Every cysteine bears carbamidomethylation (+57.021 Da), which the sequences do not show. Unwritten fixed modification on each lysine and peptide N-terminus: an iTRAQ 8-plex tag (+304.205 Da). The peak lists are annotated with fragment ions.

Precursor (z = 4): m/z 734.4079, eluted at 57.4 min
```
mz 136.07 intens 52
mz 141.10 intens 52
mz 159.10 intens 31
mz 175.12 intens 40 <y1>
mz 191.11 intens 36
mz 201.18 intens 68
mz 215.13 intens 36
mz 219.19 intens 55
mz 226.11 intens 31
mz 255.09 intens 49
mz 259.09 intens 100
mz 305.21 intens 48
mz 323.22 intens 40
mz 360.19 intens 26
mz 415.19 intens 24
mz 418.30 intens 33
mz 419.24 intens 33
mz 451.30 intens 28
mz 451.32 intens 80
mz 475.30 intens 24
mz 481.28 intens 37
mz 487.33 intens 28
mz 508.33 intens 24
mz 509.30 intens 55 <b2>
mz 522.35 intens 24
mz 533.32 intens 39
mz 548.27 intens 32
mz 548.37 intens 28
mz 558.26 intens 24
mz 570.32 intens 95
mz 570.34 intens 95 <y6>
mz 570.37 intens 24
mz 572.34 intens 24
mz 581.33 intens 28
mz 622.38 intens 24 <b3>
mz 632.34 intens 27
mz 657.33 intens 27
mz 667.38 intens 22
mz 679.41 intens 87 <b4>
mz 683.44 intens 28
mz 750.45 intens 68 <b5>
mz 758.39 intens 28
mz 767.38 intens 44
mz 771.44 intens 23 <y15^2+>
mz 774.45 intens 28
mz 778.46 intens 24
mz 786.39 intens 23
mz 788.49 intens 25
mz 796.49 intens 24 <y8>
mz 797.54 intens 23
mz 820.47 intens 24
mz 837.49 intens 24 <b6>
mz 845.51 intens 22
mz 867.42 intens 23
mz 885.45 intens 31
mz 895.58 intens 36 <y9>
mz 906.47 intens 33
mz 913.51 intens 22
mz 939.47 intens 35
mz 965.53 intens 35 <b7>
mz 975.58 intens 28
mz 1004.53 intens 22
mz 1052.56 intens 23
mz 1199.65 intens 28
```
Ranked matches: {"GFLGASQLEDALTGM(ox)DLVIIPAGVAR": "90%"}
Modifications: oxidation on M15; Chemical formula: C123[13C]7H216N33[15N]O40S; Calculated mass: 2933.5839 Da; Mass error: +6.3 ppm; Share of listed intensity explained: 22%; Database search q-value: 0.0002; Neutral mass: 2933.602 Da; Stretches of unproven order: G1-F2, L8-A11, L12-L17, P21-A25

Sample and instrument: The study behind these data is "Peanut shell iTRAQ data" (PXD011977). Sample organism: Arachis hypogaea. Recorded for this sample: run type: fraction series; material: shell; extract: high-pH reversed-phase peptide fraction; itraq channels: mixed treatment conditions. Proteolysis was carried out with trypsin. Measurements were performed with TripleTOF 5600 as the instrument.